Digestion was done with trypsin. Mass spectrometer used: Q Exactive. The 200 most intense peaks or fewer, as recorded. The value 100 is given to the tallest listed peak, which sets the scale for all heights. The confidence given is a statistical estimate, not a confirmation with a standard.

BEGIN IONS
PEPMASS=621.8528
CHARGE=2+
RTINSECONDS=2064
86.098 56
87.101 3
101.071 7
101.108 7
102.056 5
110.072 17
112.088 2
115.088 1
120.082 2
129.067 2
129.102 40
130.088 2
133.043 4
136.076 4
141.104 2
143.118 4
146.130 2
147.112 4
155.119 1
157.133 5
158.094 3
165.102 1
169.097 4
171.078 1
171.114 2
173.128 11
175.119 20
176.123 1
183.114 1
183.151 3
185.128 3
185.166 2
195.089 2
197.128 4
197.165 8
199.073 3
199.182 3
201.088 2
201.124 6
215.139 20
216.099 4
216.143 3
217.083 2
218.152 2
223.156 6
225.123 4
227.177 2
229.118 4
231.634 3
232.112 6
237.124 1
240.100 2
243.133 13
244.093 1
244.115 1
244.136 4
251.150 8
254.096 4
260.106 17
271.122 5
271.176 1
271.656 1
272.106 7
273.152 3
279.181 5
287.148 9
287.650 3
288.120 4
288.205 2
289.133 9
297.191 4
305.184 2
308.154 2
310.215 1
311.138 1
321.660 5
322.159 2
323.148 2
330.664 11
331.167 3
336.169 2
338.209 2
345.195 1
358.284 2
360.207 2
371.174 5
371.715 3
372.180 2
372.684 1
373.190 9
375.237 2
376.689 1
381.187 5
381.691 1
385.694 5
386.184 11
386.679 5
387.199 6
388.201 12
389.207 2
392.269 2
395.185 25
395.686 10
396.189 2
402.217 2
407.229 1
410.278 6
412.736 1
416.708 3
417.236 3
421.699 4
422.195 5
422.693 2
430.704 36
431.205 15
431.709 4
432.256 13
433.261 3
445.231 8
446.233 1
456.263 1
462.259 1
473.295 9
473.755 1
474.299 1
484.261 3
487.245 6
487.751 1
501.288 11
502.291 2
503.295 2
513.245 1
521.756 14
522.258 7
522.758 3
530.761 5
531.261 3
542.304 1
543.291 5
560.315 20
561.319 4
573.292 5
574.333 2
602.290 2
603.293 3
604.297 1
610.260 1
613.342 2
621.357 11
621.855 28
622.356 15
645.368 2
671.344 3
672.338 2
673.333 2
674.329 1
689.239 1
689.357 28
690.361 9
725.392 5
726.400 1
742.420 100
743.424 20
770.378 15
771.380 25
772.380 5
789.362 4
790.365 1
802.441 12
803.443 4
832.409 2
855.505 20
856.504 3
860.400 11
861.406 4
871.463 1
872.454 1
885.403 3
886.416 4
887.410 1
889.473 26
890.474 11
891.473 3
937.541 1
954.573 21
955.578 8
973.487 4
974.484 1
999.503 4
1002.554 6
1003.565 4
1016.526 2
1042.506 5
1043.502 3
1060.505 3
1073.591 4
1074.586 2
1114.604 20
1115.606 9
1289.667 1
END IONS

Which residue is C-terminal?
R, arginine.

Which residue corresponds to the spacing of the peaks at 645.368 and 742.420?
gap=97.052; residue=proline (P); residue mass=97.053

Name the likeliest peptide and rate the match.
KC[+57.0215]VIPAAGLGTR [0.99]

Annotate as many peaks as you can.
86.098 (immonium L/I); 87.101 (immonium L/I M+1); 101.108 (a1); 112.088 (immonium R-NH3); 133.043 (immonium C(cam)); 158.094 (y1-NH3); 175.119 (y1); 176.123 (y1 M+1); 271.122 (b2-H2O); 272.106 (b2-NH3); 289.133 (b2); 310.215 (internal-VIP); 360.207 (a3); 371.174 (b3-NH3); 371.715 (y8++); 372.180 (b3-NH3 M+1); 373.190 (internal-C[+57.0215]VI); 388.201 (b3); 389.207 (b3 M+1); 484.261 (b4-NH3); 501.288 (b4); 502.291 (b4 M+1); 503.295 (y5); 574.333 (y6); 613.342 (p-NH3++); 621.855 (p++); 622.356 (p++ M+1); 645.368 (y7); 725.392 (y8-NH3); 726.400 (y8-NH3 M+1); 742.420 (y8); 743.424 (y8 M+1); 855.505 (y9); 856.504 (y9 M+1); 937.541 (y10-NH3); 954.573 (y10); 955.578 (y10 M+1); 1114.604 (y11); 1115.606 (y11 M+1)
Apparently also in the isolation window: HLGHQSEALSIEQGSLR (3+, m/z 621.32): 251.150 (b2); 288.205 (y2); 375.237 (y3); 432.256 (y4); 445.231 (b4); 560.315 (y5); 573.292 (b5); 689.357 (y6); 789.362 (b7); 802.441 (y7); 860.400 (b8); 889.473 (y8); 973.487 (b9); 1002.554 (y9); 1073.591 (y10); 1289.667 (y12)